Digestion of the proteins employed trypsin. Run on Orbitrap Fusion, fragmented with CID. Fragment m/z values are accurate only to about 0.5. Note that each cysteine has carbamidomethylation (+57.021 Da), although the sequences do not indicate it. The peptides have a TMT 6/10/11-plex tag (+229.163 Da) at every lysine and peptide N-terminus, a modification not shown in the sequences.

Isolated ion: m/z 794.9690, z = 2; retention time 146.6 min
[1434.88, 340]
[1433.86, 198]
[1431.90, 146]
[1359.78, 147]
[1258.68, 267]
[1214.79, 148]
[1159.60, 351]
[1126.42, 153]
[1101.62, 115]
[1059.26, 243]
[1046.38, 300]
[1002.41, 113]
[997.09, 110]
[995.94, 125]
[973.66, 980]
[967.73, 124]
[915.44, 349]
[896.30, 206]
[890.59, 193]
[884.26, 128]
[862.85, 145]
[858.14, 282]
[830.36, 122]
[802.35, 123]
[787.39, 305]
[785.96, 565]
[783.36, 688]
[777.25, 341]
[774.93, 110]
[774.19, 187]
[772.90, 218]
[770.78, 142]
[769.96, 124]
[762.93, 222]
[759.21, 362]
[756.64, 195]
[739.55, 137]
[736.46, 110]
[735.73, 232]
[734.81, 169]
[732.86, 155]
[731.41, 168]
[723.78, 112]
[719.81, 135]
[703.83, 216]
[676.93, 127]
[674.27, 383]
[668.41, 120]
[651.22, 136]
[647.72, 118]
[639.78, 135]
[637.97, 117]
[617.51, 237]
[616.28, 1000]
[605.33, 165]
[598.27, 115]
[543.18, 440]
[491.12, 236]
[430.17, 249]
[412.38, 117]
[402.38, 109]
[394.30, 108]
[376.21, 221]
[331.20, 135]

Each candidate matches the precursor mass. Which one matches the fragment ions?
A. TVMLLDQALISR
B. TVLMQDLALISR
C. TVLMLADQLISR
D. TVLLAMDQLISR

Answer: C
The b and y ions that match come to 10 for A, 13 for B, 16 for C and 13 for D.

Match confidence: 99%
Fragment ions:
mz,ion
616.28,y5
731.41,y6
802.35,y7
915.44,y8
1046.38,y9
1159.60,y10
1258.68,y11
331.20,b1
430.17,b2
543.18,b3
674.27,b4
787.39,b5
1101.62,b8
598.27,y5-18
785.96,prec-18(2+)